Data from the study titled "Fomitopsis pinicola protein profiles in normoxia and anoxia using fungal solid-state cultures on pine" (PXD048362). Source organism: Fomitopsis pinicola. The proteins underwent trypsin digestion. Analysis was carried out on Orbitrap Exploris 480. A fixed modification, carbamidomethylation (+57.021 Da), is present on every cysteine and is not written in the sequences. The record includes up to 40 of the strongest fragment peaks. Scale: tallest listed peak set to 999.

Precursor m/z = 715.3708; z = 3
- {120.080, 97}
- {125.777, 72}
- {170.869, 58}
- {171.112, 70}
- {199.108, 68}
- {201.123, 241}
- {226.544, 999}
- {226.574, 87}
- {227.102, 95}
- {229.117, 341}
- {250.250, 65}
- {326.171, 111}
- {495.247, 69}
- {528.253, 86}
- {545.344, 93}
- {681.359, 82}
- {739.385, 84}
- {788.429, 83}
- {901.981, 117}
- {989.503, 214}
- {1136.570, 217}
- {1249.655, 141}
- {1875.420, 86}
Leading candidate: VENPEVVQLFGGNTDKLER
Confidence: 90%
Mods: none
Monoisotopic mass: 2143.0909 Da
Matched intensity: 48%
Bonds covered: 6 of 18
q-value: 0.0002
Residues whose order the peaks leave open: V1-E2, N3-E5, V6-Q8, G11-D15, K16-R19
Peak assignments:
mz,ion
545.34,y_4
989.50,y_9
1136.57,y_10
1249.66,y_11
788.43,y_14++
229.12,b_2
201.12,a_2
199.11,internal-PE-CO
227.10,internal-PE
326.17,internal-PEV
120.08,imm. F